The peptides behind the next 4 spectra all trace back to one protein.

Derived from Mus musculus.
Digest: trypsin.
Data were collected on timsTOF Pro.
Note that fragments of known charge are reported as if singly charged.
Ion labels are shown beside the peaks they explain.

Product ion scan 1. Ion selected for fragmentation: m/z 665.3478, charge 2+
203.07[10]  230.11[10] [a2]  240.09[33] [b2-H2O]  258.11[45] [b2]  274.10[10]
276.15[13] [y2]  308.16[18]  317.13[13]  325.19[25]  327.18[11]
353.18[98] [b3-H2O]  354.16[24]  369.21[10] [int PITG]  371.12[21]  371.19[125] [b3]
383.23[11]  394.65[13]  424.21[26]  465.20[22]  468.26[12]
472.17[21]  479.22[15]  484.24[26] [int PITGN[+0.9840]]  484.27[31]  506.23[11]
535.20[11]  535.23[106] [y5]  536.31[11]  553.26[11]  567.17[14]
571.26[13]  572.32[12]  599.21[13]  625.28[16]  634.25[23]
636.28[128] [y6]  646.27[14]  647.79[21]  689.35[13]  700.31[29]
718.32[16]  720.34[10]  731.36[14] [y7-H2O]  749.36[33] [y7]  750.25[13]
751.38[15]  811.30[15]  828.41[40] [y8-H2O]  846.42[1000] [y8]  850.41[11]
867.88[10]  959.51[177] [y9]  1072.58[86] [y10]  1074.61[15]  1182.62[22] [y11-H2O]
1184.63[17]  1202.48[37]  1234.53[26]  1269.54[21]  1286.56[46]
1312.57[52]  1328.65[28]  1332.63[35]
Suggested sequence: EQLLPITGN[+0.9840]SEK
Posterior probability: 0.95
Could also be: none

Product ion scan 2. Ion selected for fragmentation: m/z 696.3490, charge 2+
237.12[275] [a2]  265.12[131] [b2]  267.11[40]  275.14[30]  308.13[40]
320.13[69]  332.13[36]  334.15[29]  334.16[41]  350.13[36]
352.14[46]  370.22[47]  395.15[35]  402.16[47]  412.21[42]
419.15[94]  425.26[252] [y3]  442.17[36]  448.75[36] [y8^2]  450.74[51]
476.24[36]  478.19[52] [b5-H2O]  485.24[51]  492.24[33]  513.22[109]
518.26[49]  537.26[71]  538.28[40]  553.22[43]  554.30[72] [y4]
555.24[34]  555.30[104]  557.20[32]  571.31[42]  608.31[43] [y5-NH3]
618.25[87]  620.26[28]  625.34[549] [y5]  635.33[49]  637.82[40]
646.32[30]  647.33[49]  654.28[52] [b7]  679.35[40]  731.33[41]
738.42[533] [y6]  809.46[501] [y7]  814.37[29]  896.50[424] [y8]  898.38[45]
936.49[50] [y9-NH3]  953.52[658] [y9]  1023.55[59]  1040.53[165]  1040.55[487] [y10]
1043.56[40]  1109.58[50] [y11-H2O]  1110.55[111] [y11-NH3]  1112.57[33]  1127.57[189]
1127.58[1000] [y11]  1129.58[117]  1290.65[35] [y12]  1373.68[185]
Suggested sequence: TYSSGSAIAEHLR
Posterior probability: 0.99
Could also be: none

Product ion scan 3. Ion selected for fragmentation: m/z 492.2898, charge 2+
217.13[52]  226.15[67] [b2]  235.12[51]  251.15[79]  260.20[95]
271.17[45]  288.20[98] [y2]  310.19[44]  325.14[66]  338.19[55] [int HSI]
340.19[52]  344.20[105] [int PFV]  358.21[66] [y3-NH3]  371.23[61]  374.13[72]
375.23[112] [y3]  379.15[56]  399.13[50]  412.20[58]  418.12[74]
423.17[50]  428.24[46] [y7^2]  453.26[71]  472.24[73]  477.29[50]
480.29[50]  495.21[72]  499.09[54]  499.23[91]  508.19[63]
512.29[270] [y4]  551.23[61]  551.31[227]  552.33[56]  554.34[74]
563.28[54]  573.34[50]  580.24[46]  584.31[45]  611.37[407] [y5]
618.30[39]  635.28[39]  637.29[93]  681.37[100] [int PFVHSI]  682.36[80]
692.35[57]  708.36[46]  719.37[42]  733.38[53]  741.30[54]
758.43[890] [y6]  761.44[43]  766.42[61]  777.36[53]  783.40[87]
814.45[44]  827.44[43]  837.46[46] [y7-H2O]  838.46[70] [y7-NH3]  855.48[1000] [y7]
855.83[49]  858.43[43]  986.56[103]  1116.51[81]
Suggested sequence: KPFVHSIR
Posterior probability: 0.99
Could also be: none

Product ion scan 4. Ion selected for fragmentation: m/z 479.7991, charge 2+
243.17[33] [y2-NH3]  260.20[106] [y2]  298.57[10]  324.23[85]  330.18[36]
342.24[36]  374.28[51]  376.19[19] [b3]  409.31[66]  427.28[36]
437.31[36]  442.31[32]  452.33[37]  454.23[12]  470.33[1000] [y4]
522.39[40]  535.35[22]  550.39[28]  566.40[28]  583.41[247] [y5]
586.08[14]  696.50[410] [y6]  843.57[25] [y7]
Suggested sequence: DFILPLIK
Posterior probability: 0.99
Could also be: none

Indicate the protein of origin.
Collagen alpha-5(VI) chain (Col6a5, A6H584).